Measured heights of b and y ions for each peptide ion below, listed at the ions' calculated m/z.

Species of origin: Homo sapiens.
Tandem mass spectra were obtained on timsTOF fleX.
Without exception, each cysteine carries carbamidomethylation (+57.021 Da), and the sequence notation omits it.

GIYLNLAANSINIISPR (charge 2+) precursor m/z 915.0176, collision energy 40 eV
<peaks>
334.176[44] [b3]
447.260[65] [b4]
561.303[16] [b5]
674.387[100] [b6]
930.504[13] [b9]
1155.648[38] [y11]
1268.732[5] [y12]
1382.775[13] [y13]
1495.859[14] [y14]
</peaks>

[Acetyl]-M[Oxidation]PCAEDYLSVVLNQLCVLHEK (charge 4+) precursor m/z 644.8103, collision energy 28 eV
<peaks>
276.155[6] [y2]
393.202[7] [y6++]
413.214[3] [y3]
449.744[12] [y7++]
526.298[9] [y4]
570.795[14] [y9++]
625.367[21] [y5]
627.337[43] [y10++]
676.871[85] [y11++]
726.406[51] [y12++]
769.922[100] [y13++]
785.397[28] [y6]
826.464[19] [y14++]
898.482[14] [y7]
907.995[10] [y15++]
965.509[9] [y16++]
1026.540[10] [y8]
1140.583[13] [y9]
1253.667[5] [y10]
1352.735[3] [y11]
</peaks>

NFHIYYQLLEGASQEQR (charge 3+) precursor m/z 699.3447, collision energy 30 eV
<peaks>
303.178[55] [y2]
359.678[62] [y6++]
399.178[27] [b3]
432.220[33] [y3]
452.710[36] [y8++]
483.727[46] [b7++]
509.252[43] [y9++]
512.262[31] [b4]
540.269[31] [b8++]
560.279[38] [y4]
565.794[35] [y10++]
596.811[55] [b9++]
647.311[53] [y5]
661.332[24] [b10++]
675.325[15] [b5]
689.843[28] [b11++]
718.348[25] [y6]
775.369[100] [y7]
838.388[25] [b6]
904.412[73] [y8]
966.447[48] [b7]
1017.496[20] [y9]
1079.531[20] [b8]
1130.580[22] [y10]
1192.615[27] [b9]
</peaks>